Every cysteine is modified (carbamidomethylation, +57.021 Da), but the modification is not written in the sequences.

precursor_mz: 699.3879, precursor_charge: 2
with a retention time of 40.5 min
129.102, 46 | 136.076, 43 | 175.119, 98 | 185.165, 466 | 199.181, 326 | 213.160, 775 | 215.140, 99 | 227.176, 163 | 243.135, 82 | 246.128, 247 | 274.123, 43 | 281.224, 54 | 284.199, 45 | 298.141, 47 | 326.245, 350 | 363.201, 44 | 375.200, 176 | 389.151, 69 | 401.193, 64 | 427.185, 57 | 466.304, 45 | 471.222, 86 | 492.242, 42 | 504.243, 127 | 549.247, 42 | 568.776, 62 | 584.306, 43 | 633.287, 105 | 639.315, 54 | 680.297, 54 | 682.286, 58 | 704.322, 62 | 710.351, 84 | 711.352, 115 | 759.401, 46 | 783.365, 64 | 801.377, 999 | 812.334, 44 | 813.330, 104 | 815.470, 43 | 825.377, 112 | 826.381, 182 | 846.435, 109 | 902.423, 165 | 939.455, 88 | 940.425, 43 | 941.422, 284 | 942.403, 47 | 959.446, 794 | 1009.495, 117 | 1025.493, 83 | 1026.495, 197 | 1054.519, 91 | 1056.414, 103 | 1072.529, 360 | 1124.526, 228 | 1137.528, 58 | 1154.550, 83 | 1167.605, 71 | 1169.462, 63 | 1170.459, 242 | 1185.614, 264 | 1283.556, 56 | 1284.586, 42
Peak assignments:
mz,ion
375.200,y5+
504.243,y6+ +E
633.287,y7+ +E
704.322,y8+ +A
801.377,y9+ +P
401.193,y9++
902.423,y10+ +T
959.446,y11+ +G
1072.529,y12+ +L
1185.614,y13+ +L
213.160,b2+ +IV
326.245,b3+ +L
129.102,y1-H2O+
783.365,y9-H2O+
471.222,y11-H2O++
1054.519,y12-H2O+
1167.605,y13-H2O+
584.306,y13-H2O++
185.165,a2+
199.181,internal-LL-CO
227.176,internal-LL
284.199,internal-LLG
298.141,internal-PAE
427.185,internal-PAEE
Putative peptide: IVLLGTPAEEGGGGK, firm, 99%
Elemental formula: C61H104N16O21
Mass error: +3.6 ppm
Bond coverage: 9 of 14
Order not shown by the fragments: I1-V2, G11-K15
Further peaks fit a co-eluting peptide: LEQSLDAFETSR (2+, m/z 698.34): y1+ 175.119, b2+ 243.135, y3+ 363.201, y4+ 492.242, y5+ 639.315, y6+ 710.351, y7+ 825.377, y9+ 1025.493

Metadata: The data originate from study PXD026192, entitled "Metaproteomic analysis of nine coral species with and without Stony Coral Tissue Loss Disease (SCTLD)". Sample details: organism: Colpophyllia natans; material: coral nubbin (tissue with skeleton). Proteins were digested with trypsin. The mass spectrometer used for acquisition was Orbitrap Fusion Lumos.